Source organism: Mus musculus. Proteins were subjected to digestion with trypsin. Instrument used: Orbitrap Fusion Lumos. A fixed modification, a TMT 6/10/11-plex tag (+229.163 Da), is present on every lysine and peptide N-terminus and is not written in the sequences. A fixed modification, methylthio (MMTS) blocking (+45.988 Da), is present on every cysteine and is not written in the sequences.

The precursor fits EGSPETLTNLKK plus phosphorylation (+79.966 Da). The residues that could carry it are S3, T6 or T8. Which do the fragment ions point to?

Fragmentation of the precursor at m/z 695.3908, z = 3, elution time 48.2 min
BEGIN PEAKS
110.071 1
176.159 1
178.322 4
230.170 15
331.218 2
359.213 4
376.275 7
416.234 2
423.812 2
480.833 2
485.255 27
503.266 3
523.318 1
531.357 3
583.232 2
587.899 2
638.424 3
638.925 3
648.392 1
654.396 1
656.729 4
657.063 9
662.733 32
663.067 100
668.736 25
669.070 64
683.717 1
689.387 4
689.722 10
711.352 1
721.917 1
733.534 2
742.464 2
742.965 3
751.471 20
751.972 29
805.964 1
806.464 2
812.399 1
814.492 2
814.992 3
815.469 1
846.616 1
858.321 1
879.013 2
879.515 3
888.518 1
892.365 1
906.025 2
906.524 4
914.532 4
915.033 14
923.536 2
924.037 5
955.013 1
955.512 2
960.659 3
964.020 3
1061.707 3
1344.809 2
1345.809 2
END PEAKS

Answer: S3 (EGS[Phospho]PETLTNLKK). The fragment evidence, b3 at 583.232, y7^2+ at 638.424 and y9^2+ at 751.471, agrees with S3 but not with T6. What is seen for y5^2+ at 531.357, y7^2+ at 638.424 and y9^2+ at 751.471 fits S3 and does not fit T8.

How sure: confident, 99%
Annotated peaks:
m/z 230.17: intact tag
m/z 331.22: a1
m/z 359.21: b1
m/z 376.28: y1
m/z 416.23: b2
m/z 423.81: y3^2+
m/z 480.83: y4^2+
m/z 485.26: b3-H3PO4
m/z 531.36: y5^2+
m/z 583.23: b3
m/z 587.90: y6^2+
m/z 638.42: y7^2+
m/z 638.93: y7^2+ M+1
m/z 662.73: parent-H3PO4^3+
m/z 689.39: parent-H2O^3+
m/z 689.72: parent-NH3^3+
m/z 711.35: b5-H3PO4
m/z 733.53: y2
m/z 742.46: y9-H2O^2+
m/z 742.97: y9-H2O^2+ M+1
m/z 751.47: y9^2+
m/z 751.97: y9^2+ M+1
m/z 805.96: b11-H3PO4^2+
m/z 806.46: b11-H3PO4^2+ M+1
m/z 812.40: b6-H3PO4
m/z 814.49: y11-H3PO4^2+
m/z 814.99: y11-H3PO4^2+ M+1
m/z 846.62: y3
m/z 892.37: b6-H2O
m/z 960.66: y4
m/z 1061.71: y5